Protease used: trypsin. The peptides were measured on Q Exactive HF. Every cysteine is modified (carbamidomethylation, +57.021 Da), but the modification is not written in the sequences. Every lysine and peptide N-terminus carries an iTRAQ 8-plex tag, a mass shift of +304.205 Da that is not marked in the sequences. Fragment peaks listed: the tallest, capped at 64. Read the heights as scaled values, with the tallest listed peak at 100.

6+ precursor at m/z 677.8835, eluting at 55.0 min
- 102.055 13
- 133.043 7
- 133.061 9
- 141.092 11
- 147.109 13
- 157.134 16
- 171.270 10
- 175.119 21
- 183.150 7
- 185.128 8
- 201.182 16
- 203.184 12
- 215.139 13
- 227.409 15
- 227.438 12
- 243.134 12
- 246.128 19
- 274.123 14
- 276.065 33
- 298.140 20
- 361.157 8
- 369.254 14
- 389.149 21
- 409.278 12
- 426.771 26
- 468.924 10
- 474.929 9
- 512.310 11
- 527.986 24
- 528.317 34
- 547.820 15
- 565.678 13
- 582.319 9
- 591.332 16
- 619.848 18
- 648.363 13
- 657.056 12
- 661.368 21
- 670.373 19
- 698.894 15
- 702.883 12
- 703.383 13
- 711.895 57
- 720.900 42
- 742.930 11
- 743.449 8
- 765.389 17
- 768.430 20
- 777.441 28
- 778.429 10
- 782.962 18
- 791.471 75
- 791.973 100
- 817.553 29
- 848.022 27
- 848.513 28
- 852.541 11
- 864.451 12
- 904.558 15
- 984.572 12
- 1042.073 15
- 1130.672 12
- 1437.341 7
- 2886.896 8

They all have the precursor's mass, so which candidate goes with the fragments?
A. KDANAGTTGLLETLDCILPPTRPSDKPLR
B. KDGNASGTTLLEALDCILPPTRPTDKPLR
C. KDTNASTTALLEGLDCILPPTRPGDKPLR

B.

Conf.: 99%
Annotation: immonium E at 102.06 | immonium C(cam) at 133.04 | internal-AL-CO at 157.13 | y1 at 175.12 | internal-AL at 185.13 | internal-TL at 215.14 | internal-LE at 243.13 | internal-CI-CO at 246.13 | internal-CI at 274.12 | internal-DC at 276.07 | b1++ at 369.25 | internal-LDC at 389.15 | y4++ at 409.28 | b2++ at 426.77 | b4++ at 512.31 | y11+++ at 527.99 | y11+++ isotope at 528.32 | b5++ at 547.82 | y12+++ at 565.68 | b6++ at 591.33 | b7++ at 619.85 | b8-H2O++ at 661.37 | b8++ at 670.37 | b9-H2O++ at 711.90 | b9++ at 720.90 | b10-H2O++ at 768.43 | b10++ at 777.44 | y11-NH3++ at 782.96 | y11++ at 791.47 | y11++ isotope at 791.97 | y4 at 817.55 | y12++ at 848.02 | b2 at 852.54 | y13++ at 904.56 | y14++ at 984.57 | y15++ at 1042.07 | y7 at 1130.67